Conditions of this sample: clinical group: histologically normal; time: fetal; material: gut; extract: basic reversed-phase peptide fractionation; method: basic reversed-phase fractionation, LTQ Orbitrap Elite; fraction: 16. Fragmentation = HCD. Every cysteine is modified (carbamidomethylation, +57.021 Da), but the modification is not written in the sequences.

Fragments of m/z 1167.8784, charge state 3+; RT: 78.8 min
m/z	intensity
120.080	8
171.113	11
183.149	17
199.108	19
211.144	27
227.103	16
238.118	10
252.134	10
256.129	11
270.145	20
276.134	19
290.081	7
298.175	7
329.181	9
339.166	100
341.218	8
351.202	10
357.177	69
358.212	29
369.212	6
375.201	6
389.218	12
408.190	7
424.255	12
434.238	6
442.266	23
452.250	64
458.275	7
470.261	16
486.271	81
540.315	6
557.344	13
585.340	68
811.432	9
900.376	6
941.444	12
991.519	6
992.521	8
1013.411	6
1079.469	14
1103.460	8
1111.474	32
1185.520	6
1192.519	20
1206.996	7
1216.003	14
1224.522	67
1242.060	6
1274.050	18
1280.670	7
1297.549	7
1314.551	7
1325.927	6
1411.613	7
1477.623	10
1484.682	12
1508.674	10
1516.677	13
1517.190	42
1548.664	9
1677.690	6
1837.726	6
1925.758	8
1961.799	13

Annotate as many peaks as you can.
y3+ (408.190), y7+ (941.444), y9+ (1185.520), y10+ (1314.551), y11+ (1477.623), y12+ (1548.664), y13+ (1677.690), y14+ (1837.726), y16++ (1013.411), y18++ (1111.474), y20++ (1224.522), y21++ (1274.050), y23++ (1411.613), y25++ (1516.677), b2+ (199.108), b3+ (270.145), b4+ (357.177), b5+ (470.261), b12+ (1280.670), y10-NH3+ (1297.549), y18-CH4SO++ (1079.469), y20-CH4SO++ (1192.519), y20-NH3++ (1216.003), y21-CH4SO++ (1242.060), y25-CH4SO++ (1484.682), b3-H2O+ (252.134), b4-H2O+ (339.166), b5-H2O+ (452.250), a2+ (171.113), a4+ (329.181), a5+ (442.266), internal-IP-CO (183.149), internal-IP (211.144), internal-PE (227.103), internal-PAS-H2O (238.118), internal-PAS (256.129), internal-FQ (276.134), internal-CE (290.081), internal-SIP (298.175), internal-PLF (358.212), internal-PASI (369.212), internal-FQV (375.201), internal-LFQ (389.218), internal-PLFQ (486.271), internal-PLFQV (585.340), Imm-F (120.080), y25++ iso1 (1517.190)

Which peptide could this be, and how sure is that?
TPASIPLFQVPEPVTSCEAYEEDRETFM[Oxidation]NK
Estimated confidence: near certain

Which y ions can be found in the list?
y3, y7, y9, y10, y11, y12, y13, y14, y16, y18, y20, y21, y23 and y25.